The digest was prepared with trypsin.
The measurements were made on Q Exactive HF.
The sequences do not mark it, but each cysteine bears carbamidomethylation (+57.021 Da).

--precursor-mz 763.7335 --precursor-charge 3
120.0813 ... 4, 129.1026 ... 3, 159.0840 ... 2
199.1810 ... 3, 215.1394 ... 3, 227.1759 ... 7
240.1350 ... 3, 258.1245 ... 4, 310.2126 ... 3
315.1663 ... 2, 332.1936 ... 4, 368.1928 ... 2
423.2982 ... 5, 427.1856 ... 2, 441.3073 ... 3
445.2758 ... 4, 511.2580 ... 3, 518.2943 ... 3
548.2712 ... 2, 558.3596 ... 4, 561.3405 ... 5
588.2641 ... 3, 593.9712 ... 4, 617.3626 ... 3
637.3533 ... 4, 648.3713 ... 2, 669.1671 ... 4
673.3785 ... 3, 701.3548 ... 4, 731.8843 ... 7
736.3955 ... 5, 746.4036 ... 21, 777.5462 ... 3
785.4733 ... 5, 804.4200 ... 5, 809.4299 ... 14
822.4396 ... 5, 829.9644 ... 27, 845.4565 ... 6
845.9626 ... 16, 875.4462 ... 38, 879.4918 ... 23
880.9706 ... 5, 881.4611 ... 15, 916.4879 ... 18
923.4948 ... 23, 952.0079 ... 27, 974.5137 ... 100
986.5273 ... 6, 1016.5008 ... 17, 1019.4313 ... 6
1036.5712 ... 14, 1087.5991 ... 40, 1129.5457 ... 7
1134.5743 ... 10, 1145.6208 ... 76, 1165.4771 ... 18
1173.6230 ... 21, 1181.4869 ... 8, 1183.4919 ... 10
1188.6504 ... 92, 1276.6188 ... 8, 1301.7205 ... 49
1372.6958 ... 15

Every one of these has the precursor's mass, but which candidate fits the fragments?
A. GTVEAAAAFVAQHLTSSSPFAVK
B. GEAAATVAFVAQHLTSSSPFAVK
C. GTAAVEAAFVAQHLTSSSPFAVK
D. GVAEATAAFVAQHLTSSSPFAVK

Answer: A
Matching b and y ions: 12 for A, 9 for B, 10 for C and 10 for D.

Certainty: 99%
Marked peaks:
561.34	y5
648.37	y6
822.44	y8
923.49	y9
1036.57	y10
1173.62	y11
1372.70	y13
736.40	y14++
845.46	y16++
880.97	y17++
916.49	y18++
952.01	y19++
129.10	y1-H2O
804.42	y8-H2O
240.14	b3-H2O
511.26	b6-H2O
120.08	F immonium